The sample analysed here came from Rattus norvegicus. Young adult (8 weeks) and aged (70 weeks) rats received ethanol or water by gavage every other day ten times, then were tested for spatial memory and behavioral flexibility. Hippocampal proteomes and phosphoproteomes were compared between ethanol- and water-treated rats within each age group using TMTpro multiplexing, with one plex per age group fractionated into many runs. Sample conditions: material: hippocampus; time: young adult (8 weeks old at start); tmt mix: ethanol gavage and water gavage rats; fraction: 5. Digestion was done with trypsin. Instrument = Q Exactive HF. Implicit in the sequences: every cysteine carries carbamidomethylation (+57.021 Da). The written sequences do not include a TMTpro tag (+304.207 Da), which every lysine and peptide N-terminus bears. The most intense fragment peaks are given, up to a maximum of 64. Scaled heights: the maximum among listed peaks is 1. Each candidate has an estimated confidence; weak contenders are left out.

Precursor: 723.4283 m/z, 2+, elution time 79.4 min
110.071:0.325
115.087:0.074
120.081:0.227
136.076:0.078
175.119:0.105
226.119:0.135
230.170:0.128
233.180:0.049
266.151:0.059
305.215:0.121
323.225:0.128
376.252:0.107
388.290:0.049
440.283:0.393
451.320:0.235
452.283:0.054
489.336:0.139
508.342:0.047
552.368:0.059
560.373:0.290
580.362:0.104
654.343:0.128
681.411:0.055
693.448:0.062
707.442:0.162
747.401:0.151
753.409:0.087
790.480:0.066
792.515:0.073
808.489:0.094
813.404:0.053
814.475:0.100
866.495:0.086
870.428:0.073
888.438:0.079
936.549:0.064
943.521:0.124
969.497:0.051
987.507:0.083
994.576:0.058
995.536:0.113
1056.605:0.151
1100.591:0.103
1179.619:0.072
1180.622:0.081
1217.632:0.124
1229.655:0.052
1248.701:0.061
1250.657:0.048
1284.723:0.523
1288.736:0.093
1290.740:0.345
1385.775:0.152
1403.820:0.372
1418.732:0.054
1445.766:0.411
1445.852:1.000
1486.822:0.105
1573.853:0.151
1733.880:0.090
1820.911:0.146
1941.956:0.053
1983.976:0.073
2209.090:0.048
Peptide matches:
- FVSDIEK (90%)
PTMs: only the fixed ones | Formula: C54[13C]14H110N10[15N]4O19 | Intensity explained: 24% | Cleavages seen: 4 of 6 | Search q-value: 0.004 | Neutral mass: 1444.842 Da | Residues the ladder does not order: V2-D4
Marked peaks:
p 1445.852
y1 451.320
F immonium 120.081
cleaved tag 305.215
b6 995.536
y2 580.362
b4 753.409
b5 866.495
y3 693.448
y6 994.576
b1 452.283